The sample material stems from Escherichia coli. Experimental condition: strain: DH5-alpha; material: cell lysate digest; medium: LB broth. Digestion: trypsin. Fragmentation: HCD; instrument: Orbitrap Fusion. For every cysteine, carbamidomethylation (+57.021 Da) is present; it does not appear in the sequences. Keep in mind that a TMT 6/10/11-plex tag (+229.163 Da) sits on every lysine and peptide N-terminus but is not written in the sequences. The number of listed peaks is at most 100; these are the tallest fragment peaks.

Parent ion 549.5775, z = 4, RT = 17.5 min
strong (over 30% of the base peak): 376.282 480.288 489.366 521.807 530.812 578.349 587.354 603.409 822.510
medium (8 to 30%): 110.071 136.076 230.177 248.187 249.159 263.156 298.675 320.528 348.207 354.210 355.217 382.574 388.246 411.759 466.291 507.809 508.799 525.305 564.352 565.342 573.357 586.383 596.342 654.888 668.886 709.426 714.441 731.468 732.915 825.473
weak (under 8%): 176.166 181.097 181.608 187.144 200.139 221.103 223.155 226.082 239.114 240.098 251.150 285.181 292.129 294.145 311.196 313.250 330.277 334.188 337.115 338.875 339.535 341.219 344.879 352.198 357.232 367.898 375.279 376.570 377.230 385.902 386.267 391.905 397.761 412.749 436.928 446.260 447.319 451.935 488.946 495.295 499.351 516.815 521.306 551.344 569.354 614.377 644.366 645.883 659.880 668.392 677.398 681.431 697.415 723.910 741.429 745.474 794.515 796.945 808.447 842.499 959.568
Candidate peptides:
1) TGHALLHTLYQQNLK (0.99)
Formula: C94[13C]8H165N25[15N]2O26
Monoisotopic mass: 2194.2628 Da
Mass error: +8.2 ppm
Share of listed intensity explained: 71%
Bonds covered: 13 of 14
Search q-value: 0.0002
Order not shown by the fragments: T1-G2
Peak assignments: 376.282 y_1 +K; 489.366 y_2 +L; 603.409 y_3 +N; 731.468 y_4 +Q; 388.246 b_2 +TG; 525.305 b_3 +H; 263.156 b_3++; 596.342 b_4 +A; 298.675 b_4++; 709.426 b_5 +L; 355.217 b_5++; 822.510 b_6 +L; 411.759 b_6++; 959.568 b_7 +H; 480.288 b_7++; 320.528 b_7+++; 530.812 b_8++ +T; 354.210 b_8+++; 587.354 b_9++ +L; 391.905 b_9+++; 668.886 b_10++ +Y; 446.260 b_10+++; 732.915 b_11++ +Q; 488.946 b_11+++; 796.945 b_12++ +Q; 586.383 y_3-NH3; 714.441 y_4-NH3; 842.499 y_5-NH3; 521.807 b_8-H2O++; 578.349 b_9-H2O++; 659.880 b_10-H2O++; 723.910 b_11-H2O++; 681.431 a_5; 794.515 a_6; 221.103 HT-H2O internal; 223.155 LH-CO internal; 239.114 HT internal; 251.150 LH internal; 292.129 YQ internal; 334.188 LHT-H2O internal; 352.198 LHT internal; 110.071 imm(H); 136.076 imm(Y)